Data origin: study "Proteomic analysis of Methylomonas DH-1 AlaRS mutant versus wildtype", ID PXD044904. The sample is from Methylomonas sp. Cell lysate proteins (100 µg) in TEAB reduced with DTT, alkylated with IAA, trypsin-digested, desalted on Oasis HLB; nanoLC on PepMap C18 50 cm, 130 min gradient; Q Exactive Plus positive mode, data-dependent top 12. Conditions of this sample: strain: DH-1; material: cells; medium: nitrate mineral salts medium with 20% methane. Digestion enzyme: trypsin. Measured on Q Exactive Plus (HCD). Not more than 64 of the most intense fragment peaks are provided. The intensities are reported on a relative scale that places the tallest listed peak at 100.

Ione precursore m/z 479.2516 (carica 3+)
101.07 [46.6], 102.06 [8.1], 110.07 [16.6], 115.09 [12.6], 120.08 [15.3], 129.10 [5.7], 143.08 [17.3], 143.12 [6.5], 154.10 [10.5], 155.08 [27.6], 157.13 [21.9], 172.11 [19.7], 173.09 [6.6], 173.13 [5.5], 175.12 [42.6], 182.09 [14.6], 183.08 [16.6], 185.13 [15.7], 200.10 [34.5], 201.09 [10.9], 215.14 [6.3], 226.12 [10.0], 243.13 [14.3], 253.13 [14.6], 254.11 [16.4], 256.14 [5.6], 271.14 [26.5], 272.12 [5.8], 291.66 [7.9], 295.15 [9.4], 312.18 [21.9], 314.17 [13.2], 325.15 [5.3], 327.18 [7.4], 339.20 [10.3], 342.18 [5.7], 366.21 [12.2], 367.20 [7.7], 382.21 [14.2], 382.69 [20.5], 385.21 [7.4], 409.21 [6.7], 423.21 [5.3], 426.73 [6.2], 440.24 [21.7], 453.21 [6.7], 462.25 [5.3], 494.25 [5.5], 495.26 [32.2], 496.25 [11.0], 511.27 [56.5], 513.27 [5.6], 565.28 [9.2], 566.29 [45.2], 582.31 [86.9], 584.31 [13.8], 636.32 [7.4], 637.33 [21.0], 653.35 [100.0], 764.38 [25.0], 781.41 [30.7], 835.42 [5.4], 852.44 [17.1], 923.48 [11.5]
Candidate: QAALEAAQAAAQHR (confident)
Modifications: none | Chemical formula: C59H98N22O20 | Mass error: +0.1 ppm | Explained intensity: 88% | Cleavages seen: 11 of 13 | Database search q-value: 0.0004 | Measured neutral mass: 1434.733 Da | Stretches of unproven order: Q1-A2, L4-E5
Marked peaks:
- 175.12: y1
- 312.18: y2
- 440.24: y3
- 511.27: y4
- 256.14: y4++
- 582.31: y5
- 291.66: y5++
- 653.35: y6
- 327.18: y6++
- 781.41: y7
- 852.44: y8
- 426.73: y8++
- 923.48: y9
- 462.25: y9++
- 200.10: b2
- 271.14: b3
- 513.27: b5
- 584.31: b6
- 295.15: y2-NH3
- 423.21: y3-NH3
- 494.25: y4-NH3
- 565.28: y5-NH3
- 636.32: y6-NH3
- 764.38: y7-NH3
- 382.69: y7-NH3++
- 835.42: y8-NH3
- 182.09: b2-H2O
- 183.08: b2-NH3
- 253.13: b3-H2O
- 254.11: b3-NH3
- 366.21: b4-H2O
- 367.20: b4-NH3
- 495.26: b5-H2O
- 566.29: b6-H2O
- 637.33: b7-H2O
- 101.07: a1
- 172.11: a2
- 115.09: int. AA-CO
- 143.08: int. AA
- 157.13: int. AL-CO
- 173.09: int. EA-CO
- 185.13: int. AL
- 201.09: int. EA
- 215.14: int. LE-CO
- 243.13: int. LE
- 272.12: int. EAA
- 314.17: int. ALE
- 342.18: int. AAQA
- 385.21: int. AALE
- 102.06: immonium E
- 110.07: immonium H